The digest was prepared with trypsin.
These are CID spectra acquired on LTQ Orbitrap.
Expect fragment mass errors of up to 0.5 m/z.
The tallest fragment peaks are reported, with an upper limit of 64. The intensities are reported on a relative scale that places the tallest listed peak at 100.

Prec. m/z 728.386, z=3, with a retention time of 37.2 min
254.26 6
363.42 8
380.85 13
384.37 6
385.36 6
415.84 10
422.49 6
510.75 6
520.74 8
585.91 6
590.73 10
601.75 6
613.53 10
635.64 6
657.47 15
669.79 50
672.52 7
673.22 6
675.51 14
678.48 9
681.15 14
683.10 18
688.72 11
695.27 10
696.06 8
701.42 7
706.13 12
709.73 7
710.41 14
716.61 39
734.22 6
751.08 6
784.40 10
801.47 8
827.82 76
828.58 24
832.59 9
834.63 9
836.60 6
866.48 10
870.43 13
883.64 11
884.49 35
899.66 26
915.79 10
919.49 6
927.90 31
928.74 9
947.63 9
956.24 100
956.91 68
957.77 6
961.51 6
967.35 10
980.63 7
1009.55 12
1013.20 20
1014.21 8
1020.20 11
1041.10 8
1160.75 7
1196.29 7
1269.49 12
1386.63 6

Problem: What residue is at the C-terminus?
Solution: It is lysine (K).

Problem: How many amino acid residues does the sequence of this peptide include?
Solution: 21 residues long.

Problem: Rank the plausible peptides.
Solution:
1. TGIGSISTETGVLREAPYGFK: 99%

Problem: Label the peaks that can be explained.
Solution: 254.26 = b3-H2O, 590.73 = y10^2+, 669.79 = y12^2+, 734.22 = y13^2+, 784.40 = y14^2+, 827.82 = y15^2+, 884.49 = y16^2+, 927.90 = y17^2+, 947.63 = b10 or y18-H2O^2+, 956.24 = y18^2+, 967.35 = y8, 1013.20 = y19^2+

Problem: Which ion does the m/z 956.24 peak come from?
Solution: m/z 956.24: y18^2+, the last 18 residues (GSISTETGVLREAPYGFK), charge 2+.

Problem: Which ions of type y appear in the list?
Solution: y8, y10, y12, y13, y14, y15, y16, y17, y18 and y19.

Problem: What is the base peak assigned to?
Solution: The ion y18^2+ accounts for m/z 956.24: the last 18 residues (GSISTETGVLREAPYGFK), charge 2+.

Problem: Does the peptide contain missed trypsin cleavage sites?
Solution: Missed cleavage count: 1; located after R14.